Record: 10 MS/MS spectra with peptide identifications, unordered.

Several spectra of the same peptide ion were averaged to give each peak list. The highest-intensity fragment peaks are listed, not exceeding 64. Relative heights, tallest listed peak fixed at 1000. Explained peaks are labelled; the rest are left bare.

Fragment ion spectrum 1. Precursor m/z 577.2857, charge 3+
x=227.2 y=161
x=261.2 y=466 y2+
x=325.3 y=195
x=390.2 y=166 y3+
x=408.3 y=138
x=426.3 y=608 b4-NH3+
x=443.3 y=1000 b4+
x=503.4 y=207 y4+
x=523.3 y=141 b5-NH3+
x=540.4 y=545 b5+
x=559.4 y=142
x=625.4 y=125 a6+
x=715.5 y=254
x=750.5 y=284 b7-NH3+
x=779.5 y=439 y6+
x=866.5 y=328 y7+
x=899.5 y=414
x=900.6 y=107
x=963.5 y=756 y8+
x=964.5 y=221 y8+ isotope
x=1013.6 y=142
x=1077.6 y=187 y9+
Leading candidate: KADQPINPSEM[Oxidation]LENK, probability 99%
Order not shown by the fragments: K1-Q4, E10-M11, N14-K15

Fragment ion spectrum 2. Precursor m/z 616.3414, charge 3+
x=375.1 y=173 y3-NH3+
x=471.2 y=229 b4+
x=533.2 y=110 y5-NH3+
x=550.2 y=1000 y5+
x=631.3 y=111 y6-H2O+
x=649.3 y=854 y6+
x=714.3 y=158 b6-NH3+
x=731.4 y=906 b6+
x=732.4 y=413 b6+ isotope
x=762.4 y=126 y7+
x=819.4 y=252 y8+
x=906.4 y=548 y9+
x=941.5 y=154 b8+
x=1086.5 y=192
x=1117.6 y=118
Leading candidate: KDVQFLPISGLVGTNMK, probability 90%
Order not shown by the fragments: K1-Q4, F5-L6, P7-I8, G13-K17

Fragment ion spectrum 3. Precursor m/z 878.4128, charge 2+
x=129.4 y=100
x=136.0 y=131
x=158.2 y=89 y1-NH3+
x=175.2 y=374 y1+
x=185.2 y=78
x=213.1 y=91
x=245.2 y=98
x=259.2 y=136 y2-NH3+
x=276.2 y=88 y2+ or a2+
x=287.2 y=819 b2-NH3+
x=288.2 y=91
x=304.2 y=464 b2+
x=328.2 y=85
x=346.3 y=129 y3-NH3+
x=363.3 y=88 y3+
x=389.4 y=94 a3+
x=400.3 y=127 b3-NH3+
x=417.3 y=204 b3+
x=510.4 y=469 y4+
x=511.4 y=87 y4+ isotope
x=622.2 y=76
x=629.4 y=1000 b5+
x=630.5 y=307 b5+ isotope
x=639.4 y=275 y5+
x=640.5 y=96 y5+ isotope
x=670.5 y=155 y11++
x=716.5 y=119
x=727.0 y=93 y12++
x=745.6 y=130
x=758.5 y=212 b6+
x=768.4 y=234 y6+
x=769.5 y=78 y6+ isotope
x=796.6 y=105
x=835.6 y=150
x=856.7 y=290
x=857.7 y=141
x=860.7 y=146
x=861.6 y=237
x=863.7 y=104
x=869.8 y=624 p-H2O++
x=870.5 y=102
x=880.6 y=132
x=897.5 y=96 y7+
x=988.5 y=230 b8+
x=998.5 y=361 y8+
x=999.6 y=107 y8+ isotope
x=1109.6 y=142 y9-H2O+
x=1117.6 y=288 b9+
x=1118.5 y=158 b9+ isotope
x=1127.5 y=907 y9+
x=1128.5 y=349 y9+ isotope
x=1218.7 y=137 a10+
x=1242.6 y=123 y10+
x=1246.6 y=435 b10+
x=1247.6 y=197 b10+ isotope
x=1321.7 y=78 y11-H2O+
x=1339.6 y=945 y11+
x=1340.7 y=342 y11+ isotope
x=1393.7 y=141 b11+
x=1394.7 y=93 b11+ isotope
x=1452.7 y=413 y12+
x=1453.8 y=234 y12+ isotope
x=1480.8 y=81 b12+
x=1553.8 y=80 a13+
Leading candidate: FRLPDETEEEFSTR, probability 99%
Order not shown by the fragments: F1-R2

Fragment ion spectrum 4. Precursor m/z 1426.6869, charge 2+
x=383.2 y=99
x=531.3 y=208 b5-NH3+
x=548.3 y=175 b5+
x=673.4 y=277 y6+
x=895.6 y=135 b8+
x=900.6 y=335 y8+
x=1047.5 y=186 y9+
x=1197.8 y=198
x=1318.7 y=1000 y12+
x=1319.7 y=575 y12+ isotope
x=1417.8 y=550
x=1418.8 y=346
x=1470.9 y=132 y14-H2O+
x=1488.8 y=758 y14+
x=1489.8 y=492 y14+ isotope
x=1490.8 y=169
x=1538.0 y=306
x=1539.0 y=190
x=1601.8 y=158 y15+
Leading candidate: FGNTQM[Oxidation]TVNNQIAVGTLM[Oxidation]NLADNPTR, probability 90%
Order not shown by the fragments: F1-Q5, M6-V8, N9-Q11, A13-V14, G15-L17, N19-L20, A21-R26

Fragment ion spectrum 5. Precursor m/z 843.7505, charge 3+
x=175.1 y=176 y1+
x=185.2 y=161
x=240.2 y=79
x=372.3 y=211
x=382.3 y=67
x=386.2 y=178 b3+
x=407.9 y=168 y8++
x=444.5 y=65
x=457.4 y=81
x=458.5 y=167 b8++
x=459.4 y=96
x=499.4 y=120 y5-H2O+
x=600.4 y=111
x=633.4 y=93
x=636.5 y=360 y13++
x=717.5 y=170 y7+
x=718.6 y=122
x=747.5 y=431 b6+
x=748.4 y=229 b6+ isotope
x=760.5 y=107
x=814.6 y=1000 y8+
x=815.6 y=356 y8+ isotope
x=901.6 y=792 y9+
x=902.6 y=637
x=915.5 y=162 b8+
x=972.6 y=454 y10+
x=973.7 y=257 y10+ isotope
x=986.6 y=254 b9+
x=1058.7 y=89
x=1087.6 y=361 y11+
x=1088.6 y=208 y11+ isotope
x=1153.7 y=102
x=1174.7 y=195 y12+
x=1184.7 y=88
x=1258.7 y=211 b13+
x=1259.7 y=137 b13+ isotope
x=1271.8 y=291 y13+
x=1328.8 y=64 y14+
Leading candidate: FTHFVDPAAASGGPSN[Deamidated]ASPSLTGLAR, probability 99%
Order not shown by the fragments: F1-H3, F4-D6, P7-A8, A10-G12, S20-A25

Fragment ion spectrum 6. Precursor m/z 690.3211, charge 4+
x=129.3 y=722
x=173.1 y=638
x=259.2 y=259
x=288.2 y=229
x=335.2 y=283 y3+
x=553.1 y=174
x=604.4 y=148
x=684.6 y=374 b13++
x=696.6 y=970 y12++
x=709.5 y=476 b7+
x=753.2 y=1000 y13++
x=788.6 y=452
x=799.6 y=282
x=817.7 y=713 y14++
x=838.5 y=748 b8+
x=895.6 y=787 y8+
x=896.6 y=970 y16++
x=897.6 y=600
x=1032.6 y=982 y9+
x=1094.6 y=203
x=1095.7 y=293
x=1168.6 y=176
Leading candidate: GQIHGSEEESAEIDMIHAFNDLTSK, probability 90%
Order not shown by the fragments: G1-E7, S10-A11, D14-I16, A18-L22, T23-K25

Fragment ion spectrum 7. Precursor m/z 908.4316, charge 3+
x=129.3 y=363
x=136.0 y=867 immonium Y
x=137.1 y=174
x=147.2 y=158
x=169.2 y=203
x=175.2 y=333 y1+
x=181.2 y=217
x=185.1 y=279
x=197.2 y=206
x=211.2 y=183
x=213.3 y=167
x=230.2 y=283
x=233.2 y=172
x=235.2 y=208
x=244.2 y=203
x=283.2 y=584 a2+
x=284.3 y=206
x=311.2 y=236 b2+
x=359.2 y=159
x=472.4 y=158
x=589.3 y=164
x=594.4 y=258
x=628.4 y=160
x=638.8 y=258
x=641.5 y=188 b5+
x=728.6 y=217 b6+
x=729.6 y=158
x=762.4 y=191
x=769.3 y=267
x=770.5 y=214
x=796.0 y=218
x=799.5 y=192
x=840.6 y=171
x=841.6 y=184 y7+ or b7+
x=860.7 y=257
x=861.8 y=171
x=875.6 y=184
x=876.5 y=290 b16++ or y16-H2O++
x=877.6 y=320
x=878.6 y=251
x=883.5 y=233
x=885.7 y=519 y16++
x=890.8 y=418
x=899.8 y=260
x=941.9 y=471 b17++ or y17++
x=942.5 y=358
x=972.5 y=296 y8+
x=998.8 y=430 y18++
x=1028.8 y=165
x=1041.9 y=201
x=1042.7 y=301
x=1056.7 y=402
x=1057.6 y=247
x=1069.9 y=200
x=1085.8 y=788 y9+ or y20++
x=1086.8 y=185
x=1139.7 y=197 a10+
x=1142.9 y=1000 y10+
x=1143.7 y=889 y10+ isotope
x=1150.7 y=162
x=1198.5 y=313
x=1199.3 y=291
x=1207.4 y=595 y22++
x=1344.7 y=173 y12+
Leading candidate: FYQDSSILGRPDSN[Deamidated]GIMAYVTTMR, probability 99%
Order not shown by the fragments: F1-Y2, Q3-S5, G9-D12, S13-N14, G15-I16, M17-M23

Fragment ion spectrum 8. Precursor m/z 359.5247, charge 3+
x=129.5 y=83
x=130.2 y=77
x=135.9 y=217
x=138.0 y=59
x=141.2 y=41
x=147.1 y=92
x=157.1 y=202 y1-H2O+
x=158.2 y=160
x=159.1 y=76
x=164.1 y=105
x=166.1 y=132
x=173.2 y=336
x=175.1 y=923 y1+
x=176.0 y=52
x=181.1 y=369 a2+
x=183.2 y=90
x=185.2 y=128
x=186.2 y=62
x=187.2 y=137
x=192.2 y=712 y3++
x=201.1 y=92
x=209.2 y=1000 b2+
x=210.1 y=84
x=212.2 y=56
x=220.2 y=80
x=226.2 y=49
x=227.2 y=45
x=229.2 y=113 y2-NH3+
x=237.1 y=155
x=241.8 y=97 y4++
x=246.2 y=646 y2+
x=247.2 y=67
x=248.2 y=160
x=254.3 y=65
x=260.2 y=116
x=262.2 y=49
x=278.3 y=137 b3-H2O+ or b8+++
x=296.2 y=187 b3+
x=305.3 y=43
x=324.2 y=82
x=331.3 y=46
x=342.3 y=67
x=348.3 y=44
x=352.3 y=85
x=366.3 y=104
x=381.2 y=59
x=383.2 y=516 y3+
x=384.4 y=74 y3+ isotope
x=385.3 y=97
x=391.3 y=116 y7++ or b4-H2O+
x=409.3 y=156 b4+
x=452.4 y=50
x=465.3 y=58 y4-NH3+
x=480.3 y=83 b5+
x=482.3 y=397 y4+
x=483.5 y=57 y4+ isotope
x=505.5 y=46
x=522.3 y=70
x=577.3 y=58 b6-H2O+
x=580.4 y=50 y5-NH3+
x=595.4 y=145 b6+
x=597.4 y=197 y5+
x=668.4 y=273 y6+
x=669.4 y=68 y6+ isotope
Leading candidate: HASLADVHAR, probability 99%
Order not shown by the fragments: H1-A2

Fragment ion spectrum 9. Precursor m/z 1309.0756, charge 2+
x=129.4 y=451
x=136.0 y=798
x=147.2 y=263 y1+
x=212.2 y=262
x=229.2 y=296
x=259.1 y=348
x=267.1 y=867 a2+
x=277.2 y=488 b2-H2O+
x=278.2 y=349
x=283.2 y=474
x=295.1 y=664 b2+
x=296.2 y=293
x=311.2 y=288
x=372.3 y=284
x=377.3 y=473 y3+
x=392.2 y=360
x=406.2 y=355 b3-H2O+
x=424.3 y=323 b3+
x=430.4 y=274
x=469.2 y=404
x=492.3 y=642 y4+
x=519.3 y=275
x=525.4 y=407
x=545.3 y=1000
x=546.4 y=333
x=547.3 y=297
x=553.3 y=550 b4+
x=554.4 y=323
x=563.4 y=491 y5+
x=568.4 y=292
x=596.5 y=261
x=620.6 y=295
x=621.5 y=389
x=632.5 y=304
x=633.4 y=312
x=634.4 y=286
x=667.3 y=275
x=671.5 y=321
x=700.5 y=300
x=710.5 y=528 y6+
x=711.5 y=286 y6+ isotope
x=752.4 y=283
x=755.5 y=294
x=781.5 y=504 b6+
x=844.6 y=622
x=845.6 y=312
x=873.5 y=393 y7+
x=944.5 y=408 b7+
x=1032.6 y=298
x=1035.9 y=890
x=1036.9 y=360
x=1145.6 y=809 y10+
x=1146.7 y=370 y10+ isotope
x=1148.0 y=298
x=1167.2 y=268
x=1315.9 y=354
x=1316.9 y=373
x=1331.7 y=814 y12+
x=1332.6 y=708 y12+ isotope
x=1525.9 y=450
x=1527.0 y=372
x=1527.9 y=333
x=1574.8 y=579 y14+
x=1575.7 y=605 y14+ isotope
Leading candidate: FFEELDYVNEGENGTYFADVMK, probability 99%
Order not shown by the fragments: L5-D6, N9-E10, G11-E12, N13-T15, V20-M21

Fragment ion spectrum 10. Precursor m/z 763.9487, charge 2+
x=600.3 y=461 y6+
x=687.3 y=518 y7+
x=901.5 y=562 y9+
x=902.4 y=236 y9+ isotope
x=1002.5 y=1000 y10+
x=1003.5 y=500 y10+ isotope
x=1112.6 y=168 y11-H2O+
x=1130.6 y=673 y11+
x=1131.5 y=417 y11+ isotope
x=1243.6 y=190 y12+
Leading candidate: GLLLQTLTSPVASAR, probability 90%
Order not shown by the fragments: G1-L3, L7-T8, P10-R15

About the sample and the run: In terms of species, the sample is from Zea mays. Peptide fragmentation: HCD. MS2 resolution: low (0.5 m/z tolerance).